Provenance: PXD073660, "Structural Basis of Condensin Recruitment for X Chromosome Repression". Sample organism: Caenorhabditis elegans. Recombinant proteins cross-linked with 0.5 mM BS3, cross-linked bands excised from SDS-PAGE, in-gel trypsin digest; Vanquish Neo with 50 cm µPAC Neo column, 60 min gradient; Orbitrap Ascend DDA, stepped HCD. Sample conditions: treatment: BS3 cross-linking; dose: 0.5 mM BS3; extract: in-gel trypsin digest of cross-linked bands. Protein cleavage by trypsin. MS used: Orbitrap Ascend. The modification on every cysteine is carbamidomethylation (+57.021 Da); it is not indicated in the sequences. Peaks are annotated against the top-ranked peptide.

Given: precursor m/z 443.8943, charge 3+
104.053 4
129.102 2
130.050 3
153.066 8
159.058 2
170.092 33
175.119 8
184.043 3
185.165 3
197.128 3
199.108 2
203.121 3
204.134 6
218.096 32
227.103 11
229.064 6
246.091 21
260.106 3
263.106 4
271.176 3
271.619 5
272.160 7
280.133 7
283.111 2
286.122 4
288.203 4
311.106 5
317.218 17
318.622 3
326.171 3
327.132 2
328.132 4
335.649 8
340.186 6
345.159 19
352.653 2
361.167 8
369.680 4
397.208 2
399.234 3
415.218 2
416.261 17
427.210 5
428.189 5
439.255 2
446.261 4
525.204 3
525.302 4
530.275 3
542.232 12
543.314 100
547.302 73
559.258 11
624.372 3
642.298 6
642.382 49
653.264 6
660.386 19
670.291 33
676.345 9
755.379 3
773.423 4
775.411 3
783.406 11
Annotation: {"175.119": "y1 +R", "288.203": "y2 +L", "416.261": "y3 +Q", "547.302": "y4 +M", "660.386": "y5 +I", "428.189": "b3 +(+42.01)-DRN", "542.232": "b4 +N", "271.619": "b4++", "670.291": "b5 +Q", "335.649": "b5++", "271.176": "y2-NH3", "399.234": "y3-NH3", "530.275": "y4-NH3", "525.204": "b4-NH3", "263.106": "b4-NH3++", "653.264": "b5-NH3", "327.132": "b5-NH3++", "130.050": "a1", "642.298": "a5", "104.053": "imm(M)"}
Proposed peptide: (+42.01)-DRNNQIMQLR 80%